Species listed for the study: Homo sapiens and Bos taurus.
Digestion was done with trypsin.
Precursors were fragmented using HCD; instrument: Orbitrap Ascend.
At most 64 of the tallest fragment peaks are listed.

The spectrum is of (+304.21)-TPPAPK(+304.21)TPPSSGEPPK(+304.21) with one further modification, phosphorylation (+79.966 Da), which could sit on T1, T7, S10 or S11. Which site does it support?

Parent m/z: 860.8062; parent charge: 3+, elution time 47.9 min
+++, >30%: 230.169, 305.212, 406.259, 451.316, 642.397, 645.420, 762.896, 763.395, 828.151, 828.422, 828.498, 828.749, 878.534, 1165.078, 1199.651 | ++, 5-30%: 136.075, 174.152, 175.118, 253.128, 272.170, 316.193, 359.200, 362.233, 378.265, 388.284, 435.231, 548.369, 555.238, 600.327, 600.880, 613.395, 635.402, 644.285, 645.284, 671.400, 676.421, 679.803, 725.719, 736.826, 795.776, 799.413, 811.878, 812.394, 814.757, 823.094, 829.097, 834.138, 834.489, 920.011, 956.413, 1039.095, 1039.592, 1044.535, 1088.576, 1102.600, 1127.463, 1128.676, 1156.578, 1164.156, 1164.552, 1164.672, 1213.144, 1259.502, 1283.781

When tested against y9 2+ at 600.327, y8 at 1102.600 and y9 at 1199.651, the placement at T7 holds and the placement at S10 does not. The assignment to T7 agrees with y9 2+ at 600.327, y8 at 1102.600 and y9 at 1199.651, while the assignment to S11 does not. Supporting ion data: b1 at 406.259, b6 2+ at 600.880 and b4 at 671.400. Fit: T7, not T1. Result: site T7, (+304.21)-TPPAPK(+304.21)T(+79.97)PPSSGEPPK(+304.21).

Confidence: 99%
Peak identities: [(305.212, "cleaved tag"), (378.265, "a1"), (406.259, "b1"), (451.316, "y1"), (548.369, "y2"), (555.238, "internal-PPSSGE"), (600.327, "y9 2+"), (600.880, "b6 2+"), (642.397, "b7-H3PO4 2+"), (645.420, "y3"), (671.400, "b4"), (725.719, "y15 3+"), (828.151, "prec-H3PO4 3+"), (1039.095, "y15-H3PO4 2+"), (1102.600, "y8"), (1199.651, "y9"), (1283.781, "b7-H3PO4")]